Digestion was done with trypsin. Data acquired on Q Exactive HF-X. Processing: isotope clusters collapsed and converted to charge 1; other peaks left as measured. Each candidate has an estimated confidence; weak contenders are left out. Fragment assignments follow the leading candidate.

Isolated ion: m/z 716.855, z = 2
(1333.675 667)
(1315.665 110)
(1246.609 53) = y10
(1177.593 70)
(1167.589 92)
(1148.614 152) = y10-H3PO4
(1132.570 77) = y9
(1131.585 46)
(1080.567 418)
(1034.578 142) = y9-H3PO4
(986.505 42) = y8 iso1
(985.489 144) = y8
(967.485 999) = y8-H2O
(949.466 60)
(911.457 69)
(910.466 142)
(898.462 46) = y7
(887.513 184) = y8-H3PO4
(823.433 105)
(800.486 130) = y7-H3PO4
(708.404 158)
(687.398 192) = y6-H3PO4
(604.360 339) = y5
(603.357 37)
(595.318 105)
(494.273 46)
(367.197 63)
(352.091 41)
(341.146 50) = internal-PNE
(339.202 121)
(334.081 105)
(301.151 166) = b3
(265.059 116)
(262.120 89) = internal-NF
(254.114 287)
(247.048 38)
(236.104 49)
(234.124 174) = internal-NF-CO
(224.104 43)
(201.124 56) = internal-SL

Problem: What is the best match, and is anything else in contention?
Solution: SVNFSLT(ph)PNEIK(+4)
Chance of being right: 99%

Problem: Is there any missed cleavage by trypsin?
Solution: No missed sites.

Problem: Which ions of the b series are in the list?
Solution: b3.

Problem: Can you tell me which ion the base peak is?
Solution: m/z 967.485, ion y8-H2O, the last 8 residues (SLTPNEIK), charge 1+ after loss of water.

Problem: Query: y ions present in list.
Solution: y5, y7, y8, y9 and y10.